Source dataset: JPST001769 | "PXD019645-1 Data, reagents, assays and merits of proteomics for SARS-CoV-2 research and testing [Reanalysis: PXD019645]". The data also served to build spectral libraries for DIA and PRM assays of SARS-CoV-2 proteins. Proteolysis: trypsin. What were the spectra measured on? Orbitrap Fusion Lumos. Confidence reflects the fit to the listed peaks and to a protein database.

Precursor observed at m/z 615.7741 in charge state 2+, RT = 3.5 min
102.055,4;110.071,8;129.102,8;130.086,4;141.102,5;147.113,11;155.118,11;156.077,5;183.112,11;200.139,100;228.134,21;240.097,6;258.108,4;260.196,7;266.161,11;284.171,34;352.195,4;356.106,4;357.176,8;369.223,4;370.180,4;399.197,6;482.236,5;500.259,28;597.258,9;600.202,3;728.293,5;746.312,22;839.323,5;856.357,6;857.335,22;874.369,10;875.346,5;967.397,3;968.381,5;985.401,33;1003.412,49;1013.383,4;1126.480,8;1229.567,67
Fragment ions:
200.139  a2
1003.412  y8
284.171  y2
985.401  y8-H2O
746.312  y6
228.134  b2
147.113  y1
266.161  y2-H2O
874.369  y7
597.258  y5-H2O
110.071  immonium H
357.176  b3
129.102  y1-H2O
399.197  y3
240.097  internal-EQ-H2O
856.357  y7-H2O
482.236  y4-H2O
258.108  internal-EQ
130.086  y1-NH3
102.055  immonium E
Peptide candidates:
1. NIEQMDTDHK | 99%
Modified residues: none; Molecular formula: C49H79N15O20S; Share of listed intensity explained: 63%